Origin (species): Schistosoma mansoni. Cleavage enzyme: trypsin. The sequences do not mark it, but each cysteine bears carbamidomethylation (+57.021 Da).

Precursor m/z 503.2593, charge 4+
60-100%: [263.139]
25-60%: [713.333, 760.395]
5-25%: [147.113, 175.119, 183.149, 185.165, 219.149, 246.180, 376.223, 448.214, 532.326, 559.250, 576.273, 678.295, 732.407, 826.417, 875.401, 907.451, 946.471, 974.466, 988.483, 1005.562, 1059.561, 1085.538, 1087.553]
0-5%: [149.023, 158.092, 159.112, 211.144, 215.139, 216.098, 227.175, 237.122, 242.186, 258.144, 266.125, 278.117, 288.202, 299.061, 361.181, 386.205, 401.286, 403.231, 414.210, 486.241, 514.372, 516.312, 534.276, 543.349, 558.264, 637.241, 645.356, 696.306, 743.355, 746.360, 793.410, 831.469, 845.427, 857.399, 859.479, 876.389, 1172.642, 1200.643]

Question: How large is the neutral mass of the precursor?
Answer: First m/z − 1.00728, then × 4: 2009.008 Da.

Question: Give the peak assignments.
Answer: y1-NH3 at 158.092, y1 at 175.119, a2 at 183.149, b2 at 211.144, y4-NH3(2+) at 216.098, y3 at 361.181, int EQR at 414.210, y4 at 448.214, y5-H2O at 558.264, y5-NH3 at 559.250, y5 at 576.273, y6-NH3 at 696.306, y6 at 713.333, y7 at 826.417, b15-NH3(2+) at 845.427, b9 at 1085.538

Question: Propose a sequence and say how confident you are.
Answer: {"PIEQRPYSNVIHQSGER": "firm, 99%"}

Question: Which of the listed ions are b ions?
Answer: b2 and b9.

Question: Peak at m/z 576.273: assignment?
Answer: The ion observed at m/z 576.273 is y5. It represents the last 5 residues (QSGER), charge 1+.

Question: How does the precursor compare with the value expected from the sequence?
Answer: The m/z calculates to 503.2592, so the error is +0.1 ppm.